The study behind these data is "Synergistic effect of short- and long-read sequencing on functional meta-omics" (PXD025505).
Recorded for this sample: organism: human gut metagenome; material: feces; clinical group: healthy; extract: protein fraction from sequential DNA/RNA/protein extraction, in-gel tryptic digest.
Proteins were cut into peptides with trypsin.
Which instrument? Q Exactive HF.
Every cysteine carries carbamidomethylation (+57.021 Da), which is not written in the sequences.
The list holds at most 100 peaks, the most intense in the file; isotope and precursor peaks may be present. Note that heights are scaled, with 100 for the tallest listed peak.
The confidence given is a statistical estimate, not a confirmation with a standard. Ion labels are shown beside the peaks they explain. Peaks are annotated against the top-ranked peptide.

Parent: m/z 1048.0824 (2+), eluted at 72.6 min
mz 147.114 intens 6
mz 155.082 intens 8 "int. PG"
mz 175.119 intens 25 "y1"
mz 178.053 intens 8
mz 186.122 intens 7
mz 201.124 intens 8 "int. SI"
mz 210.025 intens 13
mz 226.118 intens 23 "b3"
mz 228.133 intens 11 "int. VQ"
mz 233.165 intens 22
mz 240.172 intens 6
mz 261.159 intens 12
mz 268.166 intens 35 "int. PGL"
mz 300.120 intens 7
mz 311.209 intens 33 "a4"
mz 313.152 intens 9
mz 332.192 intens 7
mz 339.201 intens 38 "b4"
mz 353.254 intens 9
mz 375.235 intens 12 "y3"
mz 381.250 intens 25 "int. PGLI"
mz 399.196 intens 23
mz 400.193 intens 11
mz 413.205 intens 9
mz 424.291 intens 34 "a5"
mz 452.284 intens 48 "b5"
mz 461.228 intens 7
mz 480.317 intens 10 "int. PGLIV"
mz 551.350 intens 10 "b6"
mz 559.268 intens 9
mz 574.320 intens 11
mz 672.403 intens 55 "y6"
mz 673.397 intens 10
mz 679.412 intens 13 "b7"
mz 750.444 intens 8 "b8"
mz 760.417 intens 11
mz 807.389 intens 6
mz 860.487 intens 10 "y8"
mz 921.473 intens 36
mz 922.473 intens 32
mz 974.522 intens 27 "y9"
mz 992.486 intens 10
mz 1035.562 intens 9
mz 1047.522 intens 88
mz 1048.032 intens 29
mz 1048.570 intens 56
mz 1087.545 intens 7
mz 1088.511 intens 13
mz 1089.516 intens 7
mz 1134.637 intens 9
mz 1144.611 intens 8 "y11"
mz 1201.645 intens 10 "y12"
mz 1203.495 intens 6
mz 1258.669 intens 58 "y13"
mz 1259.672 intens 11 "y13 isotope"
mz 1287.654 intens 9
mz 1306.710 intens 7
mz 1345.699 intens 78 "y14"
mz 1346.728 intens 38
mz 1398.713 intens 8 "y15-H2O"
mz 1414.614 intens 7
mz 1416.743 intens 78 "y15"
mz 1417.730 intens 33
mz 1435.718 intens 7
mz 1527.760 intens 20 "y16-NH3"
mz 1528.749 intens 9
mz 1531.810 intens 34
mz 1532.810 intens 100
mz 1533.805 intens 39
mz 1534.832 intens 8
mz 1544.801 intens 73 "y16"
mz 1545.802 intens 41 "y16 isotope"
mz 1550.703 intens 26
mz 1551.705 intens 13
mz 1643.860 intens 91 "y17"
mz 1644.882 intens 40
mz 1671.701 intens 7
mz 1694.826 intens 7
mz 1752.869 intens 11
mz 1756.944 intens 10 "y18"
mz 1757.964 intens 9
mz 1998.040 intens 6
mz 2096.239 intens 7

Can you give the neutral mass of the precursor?
M = (m/z − 1.00728) × 2 = 2094.150 Da.

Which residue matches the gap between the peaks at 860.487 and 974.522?
The match is asparagine (N): gap 114.035, residue mass 114.043.

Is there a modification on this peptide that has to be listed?
Negative.

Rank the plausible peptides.
APGLIVQASGGGINSTPSISIR (0.99)

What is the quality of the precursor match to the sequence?
Theoretical m/z = 1048.0789, thus error = +3.3 ppm.

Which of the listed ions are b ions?
b3, b4, b5, b6, b7 and b8.

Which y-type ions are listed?
y1, y3, y6, y8, y9, y11, y12, y13, y14, y15, y16, y17 and y18.